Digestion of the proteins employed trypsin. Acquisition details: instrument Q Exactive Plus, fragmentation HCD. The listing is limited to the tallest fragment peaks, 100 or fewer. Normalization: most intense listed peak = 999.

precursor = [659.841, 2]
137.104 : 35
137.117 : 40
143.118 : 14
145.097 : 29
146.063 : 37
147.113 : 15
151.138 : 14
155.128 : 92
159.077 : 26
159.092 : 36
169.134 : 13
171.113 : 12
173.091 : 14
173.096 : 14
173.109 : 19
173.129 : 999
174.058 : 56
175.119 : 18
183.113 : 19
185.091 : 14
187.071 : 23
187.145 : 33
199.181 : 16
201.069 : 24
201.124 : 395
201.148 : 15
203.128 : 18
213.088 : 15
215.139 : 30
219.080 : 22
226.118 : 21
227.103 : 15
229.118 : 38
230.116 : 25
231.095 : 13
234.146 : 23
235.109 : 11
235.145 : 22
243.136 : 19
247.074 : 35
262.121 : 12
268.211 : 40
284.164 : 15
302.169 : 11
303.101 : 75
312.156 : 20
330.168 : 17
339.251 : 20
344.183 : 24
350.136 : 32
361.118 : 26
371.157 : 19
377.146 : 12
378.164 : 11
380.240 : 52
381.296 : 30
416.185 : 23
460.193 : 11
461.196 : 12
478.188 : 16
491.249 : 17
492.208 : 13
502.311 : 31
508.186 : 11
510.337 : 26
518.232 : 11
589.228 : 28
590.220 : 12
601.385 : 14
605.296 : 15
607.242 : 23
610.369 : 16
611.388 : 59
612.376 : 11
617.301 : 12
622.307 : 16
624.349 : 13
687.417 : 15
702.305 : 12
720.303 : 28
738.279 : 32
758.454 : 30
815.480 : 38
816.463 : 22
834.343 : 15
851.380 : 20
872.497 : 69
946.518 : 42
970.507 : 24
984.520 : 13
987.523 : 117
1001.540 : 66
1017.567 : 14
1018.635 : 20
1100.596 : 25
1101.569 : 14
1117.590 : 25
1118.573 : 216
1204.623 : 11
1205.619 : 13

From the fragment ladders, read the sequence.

Precursor at m/z 659.841 and 2+, hence neutral mass 1317.667 Da.

Beginning at water plus a proton (19.018), read the y ions from the C-terminus:
y1 155.128: +136.110 = K(+8.01)
y2 268.211: +113.083 = L/I
y3 381.296: +113.085 = L/I
y4 510.337: +129.041 = E
y5 611.388: +101.051 = T
y6 758.454: +147.066 = F
y7 872.497: +114.043 = N
y8 987.523: +115.026 = D
y9 1118.573: +131.050 = M
From: last y ion; to: whole peptide (MH+); difference: 200.10 = possibly L/I + S, or T + V (order not shown)

These singly charged ions give only part of the sequence: (200.10 Da)MDNFTELLK[+8.0142]. Leu and Ile weigh the same, so both are written L.

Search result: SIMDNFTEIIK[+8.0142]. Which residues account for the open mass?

200.10 = SI (calculated 200.116)
Calculated mass 1317.673 Da; observed 1317.667 Da.

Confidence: 99%
Marked peaks: y1 = 155.128; y2 = 268.211; y3 = 381.296; y4 = 510.337; y5 = 611.388; y6 = 758.454; y7 = 872.497; y8 = 987.523; y9 = 1118.573; b2 = 201.124; y1-18 = 137.117; y8-17 = 970.507; b2-18 = 183.113; a2 = 173.129; int TE-18 = 213.088; int EI-28 = 215.139; int MD-28 = 219.080; int TE = 231.095; int EI = 243.136; int MD = 247.074; int NF = 262.121; int TEI = 344.183; int MDN = 361.118; int DNF = 377.146; int FTE = 378.164; int FTEI = 491.249; int NFTE = 492.208; int MDNF = 508.186